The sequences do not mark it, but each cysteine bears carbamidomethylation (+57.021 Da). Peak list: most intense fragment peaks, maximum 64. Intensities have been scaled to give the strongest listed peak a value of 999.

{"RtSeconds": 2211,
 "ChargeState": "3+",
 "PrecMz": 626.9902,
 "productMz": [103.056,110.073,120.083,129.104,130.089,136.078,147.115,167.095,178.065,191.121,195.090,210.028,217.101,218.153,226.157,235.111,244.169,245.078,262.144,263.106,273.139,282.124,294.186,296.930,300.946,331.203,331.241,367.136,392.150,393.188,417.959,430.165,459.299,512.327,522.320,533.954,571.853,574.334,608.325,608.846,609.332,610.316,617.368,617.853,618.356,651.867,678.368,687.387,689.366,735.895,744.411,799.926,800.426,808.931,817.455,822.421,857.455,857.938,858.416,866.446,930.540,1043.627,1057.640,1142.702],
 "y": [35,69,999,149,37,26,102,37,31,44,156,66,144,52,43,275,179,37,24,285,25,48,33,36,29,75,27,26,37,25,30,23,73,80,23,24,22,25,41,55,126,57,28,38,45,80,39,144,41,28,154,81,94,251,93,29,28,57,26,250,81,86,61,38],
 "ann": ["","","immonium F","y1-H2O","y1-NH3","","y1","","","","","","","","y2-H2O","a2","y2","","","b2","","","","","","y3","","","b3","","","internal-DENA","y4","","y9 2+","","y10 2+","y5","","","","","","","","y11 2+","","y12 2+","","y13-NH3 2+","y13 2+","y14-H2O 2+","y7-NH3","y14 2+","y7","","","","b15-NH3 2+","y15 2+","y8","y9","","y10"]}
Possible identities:
1) FDENACVIIKDDKSPK, confident
Mods: only the fixed ones; Elemental formula: C81H131N21O28S; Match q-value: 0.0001; Protein match: Large ribosomal subunit protein uL14 (rplNA, A0A1D2JVB3); Protein positions: 79-94; Species: Brochothrix thermosphacta; Precursor neutral mass: 1877.949 Da; Stretches of unproven order: K10-D11

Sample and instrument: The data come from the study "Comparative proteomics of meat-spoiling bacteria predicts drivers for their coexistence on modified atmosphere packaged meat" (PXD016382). Conditions of this sample: material: bacterial cells; medium: meat simulation medium; time: exponential growth phase. Digest: trypsin. Run on Q Exactive HF-X, fragmented with HCD.